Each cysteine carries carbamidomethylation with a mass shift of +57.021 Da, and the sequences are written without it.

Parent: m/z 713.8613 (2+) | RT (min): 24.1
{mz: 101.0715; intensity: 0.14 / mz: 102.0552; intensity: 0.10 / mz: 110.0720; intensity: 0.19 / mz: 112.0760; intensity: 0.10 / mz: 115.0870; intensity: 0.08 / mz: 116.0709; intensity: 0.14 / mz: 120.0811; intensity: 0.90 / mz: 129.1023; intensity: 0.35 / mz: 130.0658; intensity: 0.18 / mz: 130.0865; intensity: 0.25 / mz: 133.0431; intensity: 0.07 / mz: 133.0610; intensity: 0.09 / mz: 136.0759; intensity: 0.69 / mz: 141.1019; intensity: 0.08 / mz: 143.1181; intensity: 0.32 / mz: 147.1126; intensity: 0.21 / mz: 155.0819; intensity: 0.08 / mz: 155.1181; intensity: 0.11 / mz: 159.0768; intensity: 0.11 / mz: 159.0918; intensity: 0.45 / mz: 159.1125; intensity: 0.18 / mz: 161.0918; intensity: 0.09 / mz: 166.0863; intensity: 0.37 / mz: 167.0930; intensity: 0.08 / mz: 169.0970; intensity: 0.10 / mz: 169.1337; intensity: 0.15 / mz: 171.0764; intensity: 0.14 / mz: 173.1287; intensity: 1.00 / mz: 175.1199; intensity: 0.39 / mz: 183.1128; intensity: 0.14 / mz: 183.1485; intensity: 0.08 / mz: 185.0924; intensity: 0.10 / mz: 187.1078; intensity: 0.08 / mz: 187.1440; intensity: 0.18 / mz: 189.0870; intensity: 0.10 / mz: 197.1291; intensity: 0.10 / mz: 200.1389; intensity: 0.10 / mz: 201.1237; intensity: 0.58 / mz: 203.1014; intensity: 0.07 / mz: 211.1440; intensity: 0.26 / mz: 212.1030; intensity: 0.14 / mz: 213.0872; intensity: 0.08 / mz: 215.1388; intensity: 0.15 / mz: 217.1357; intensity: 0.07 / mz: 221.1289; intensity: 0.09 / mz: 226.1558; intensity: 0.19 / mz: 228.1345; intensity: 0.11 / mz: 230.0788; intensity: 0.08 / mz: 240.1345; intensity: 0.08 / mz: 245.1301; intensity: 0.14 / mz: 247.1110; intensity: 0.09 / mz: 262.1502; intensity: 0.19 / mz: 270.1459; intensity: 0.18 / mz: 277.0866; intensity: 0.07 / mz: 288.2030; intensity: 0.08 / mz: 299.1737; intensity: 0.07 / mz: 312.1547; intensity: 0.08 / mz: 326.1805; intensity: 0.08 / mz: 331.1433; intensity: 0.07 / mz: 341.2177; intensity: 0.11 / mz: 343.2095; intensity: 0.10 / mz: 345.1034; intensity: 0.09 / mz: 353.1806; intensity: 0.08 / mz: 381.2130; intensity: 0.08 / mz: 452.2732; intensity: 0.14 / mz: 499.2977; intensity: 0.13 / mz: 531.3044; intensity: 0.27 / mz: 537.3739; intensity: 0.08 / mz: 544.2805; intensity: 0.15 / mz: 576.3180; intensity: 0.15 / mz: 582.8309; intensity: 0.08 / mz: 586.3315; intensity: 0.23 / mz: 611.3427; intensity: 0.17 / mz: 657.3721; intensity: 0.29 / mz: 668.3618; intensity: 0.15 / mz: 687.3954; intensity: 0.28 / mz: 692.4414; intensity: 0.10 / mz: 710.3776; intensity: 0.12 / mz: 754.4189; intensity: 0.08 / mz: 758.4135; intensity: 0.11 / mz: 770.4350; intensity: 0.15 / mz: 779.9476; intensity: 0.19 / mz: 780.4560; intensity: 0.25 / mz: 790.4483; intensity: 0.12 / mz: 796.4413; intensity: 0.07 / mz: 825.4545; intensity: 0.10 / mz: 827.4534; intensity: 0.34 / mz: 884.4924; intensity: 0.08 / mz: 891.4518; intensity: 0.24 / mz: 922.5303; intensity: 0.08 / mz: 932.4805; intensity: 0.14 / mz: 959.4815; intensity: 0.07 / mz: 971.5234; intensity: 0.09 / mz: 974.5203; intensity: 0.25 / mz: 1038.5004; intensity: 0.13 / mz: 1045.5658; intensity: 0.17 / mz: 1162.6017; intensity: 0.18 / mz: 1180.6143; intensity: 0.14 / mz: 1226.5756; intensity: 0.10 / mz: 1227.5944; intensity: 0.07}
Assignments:
ion	m/z
imm(F)	120.0811
imm(W)	159.0918
a2	173.1287
y1	175.1199
b2-18	183.1128
b2	201.1237
b3-18	270.1459
y2	288.2030
y4	531.3044
y6	687.3954
y7-64	770.4350
y8-64	827.4534
y8	891.4518
y9-64	974.5203
y11-64	1162.6017
Candidate peptides: {"SLSTFGM(ox)GVGWIR": 0.99}
Modifications: oxidation on M7
Precursor error: +0.4 ppm
Share of listed intensity explained: 32%
Cleavage: one end was not made by the enzyme
Stretches of unproven order: S1-L2, S3-F5, G6-M7, G8-V9, G10-W11

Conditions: The digesting enzyme was trypsin. Acquisition: HCD on Q Exactive HF.